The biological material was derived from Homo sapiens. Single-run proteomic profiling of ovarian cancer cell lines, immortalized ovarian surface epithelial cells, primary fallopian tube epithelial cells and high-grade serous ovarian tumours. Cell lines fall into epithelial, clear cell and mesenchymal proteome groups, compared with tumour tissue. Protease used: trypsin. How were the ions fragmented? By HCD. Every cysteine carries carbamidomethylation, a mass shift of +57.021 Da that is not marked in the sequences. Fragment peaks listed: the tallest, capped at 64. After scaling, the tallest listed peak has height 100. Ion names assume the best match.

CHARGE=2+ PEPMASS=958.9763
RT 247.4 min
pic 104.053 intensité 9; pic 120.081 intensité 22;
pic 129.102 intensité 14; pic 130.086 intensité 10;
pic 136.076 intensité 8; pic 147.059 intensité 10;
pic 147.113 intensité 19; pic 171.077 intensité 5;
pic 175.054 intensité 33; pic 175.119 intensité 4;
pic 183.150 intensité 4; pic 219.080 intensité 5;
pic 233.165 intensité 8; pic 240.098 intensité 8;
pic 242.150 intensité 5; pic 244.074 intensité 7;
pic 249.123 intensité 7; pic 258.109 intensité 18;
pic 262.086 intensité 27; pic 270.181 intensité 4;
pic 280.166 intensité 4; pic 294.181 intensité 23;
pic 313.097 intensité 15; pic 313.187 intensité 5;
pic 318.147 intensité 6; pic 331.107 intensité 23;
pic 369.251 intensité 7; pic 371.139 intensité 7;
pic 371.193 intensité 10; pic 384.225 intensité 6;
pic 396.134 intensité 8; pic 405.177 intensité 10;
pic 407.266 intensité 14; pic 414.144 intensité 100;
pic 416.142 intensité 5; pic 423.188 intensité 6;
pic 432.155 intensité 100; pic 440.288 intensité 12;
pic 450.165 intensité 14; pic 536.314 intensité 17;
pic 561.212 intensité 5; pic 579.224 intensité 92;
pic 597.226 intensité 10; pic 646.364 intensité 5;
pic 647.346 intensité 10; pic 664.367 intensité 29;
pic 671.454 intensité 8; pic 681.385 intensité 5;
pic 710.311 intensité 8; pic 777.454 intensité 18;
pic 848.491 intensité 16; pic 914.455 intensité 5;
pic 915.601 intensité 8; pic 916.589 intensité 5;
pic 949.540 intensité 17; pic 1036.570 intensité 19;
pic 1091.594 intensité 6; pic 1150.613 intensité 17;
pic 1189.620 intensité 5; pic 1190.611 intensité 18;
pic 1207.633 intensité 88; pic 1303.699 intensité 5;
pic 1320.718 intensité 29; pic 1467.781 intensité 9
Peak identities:
ion	m/z
y(1)+	147.113
y(2)+	294.181
y(3)+	407.266
y(4)+	536.314
y(5)+	664.367
y(6)+	777.454
y(7)+	848.491
y(8)+	949.540
y(9)+	1036.570
y(10)+	1150.613
y(11)+	1207.633
y(12)+	1320.718
y(13)+	1467.781
b(1)+	175.054
b(2)+	262.086
b(4)+	450.165
b(6)+	710.311
y(1)-H2O+	129.102
y(1)-NH3+	130.086
y(5)-NH3+	647.346
y(11)-H2O+	1189.620
y(11)-NH3+	1190.611
y(12)-NH3+	1303.699
b(2)-H2O+	244.074
b(3)-H2O+	331.107
b(4)-H2O+	432.155
b(5)-H2O+	579.224
a(1)+	147.059
internal QE-H2O	240.098
internal IQ	242.150
internal TF	249.123
internal QE	258.109
internal AIQ	313.187
internal IQE	371.193
internal SSTF	423.188
M immonium	104.053
F immonium	120.081
Best hit: [Carbamyl]-MSSTFIGNSTAIQELFK
Reliability: very high
Other possibilities: none found
Mods: carbamylation on the N-terminus
Molecular formula: C84H133N21O28S
Precursor mass error: +1.6 ppm
Explained intensity: 74%
Order taken from the database: S3-T4